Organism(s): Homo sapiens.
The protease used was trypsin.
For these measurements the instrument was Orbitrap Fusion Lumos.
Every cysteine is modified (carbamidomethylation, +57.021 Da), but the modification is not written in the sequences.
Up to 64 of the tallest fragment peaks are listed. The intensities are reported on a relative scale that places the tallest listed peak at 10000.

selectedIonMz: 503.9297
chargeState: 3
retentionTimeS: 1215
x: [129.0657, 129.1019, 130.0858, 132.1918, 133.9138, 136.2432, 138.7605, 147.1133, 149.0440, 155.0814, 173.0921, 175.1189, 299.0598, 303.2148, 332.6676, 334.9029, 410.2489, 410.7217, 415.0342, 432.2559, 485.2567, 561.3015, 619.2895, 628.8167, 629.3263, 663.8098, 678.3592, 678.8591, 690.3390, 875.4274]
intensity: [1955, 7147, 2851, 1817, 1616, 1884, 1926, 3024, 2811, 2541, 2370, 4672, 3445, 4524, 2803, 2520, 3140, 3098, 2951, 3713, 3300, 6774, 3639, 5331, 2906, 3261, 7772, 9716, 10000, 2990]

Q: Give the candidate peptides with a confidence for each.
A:
#1 GPVRPQNAEEEKR	99%

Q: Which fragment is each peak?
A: b2 (155.0814), y1 (175.1189), y2 (303.2148), b4 (410.2489), b8 2+ (410.7217), y3 (432.2559), y4 (561.3015), y10 2+ (628.8167), y11 2+ (678.3592), y11 2+ isotope (678.8591), y5 (690.3390), y7 (875.4274)

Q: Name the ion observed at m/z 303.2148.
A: The annotation at m/z 303.2148 is y2, which stands for the last 2 residues (KR), charge 1+.